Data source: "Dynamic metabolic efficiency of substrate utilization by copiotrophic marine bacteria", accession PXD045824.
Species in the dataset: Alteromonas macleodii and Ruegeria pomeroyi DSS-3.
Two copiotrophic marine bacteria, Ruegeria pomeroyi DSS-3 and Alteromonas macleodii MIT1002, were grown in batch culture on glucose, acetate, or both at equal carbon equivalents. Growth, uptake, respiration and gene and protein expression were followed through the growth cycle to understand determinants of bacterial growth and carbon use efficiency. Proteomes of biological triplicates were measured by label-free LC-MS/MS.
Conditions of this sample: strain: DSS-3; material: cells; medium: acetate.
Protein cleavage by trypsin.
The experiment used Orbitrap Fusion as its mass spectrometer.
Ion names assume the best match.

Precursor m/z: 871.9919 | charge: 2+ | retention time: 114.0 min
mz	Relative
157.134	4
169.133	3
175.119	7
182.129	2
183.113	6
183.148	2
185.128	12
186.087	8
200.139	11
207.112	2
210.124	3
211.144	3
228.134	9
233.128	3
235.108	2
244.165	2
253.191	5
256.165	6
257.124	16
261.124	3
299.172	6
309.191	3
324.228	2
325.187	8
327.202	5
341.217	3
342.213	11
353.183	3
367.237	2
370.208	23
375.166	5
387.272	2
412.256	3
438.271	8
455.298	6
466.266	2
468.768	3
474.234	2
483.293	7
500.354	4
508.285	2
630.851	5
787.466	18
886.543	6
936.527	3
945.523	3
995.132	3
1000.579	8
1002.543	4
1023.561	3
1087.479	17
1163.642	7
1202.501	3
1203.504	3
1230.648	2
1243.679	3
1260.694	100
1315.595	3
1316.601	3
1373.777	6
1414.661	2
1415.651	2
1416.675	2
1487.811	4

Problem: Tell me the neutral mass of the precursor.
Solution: The m/z less the proton mass (1.00728), all multiplied by 2, is 1741.969 Da.

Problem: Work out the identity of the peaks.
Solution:
ion	m/z
y1+ +R	175.119
y3+ +LV	387.272
y4+ +L	500.354
y7+ +GTE	787.466
y8+ +V	886.543
y9+ +N	1000.579
y10+ +Y	1163.642
y11+ +P	1260.694
y11++	630.851
y12+ +L	1373.777
y13+ +N	1487.811
b2+ +IA	185.128
b3+ +A	256.165
b4+ +N	370.208
b5+ +L	483.293
b4-NH3+	353.183
b5-NH3+	466.266
a2+	157.134
a4+	342.213
a5+	455.298
internal-LP-CO	183.148
internal-AN	186.087
internal-NL-CO	200.139
internal-LP	211.144
internal-NL	228.134
internal-PY-CO	233.128
internal-AAN	257.124
internal-PY	261.124
internal-ANL	299.172
internal-NLP	325.187
internal-PYN	375.166
internal-PYNV	474.234

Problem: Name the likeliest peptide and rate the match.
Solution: IAANLPYNVGTELLVR (almost certain)

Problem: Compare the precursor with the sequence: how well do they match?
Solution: Calculation gives m/z 871.9936, hence an error of -2.0 ppm.

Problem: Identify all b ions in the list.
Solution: b2, b3, b4 and b5.

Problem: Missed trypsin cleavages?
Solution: None were missed.

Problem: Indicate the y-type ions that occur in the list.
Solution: y1, y3, y4, y7, y8, y9, y10, y11, y12 and y13.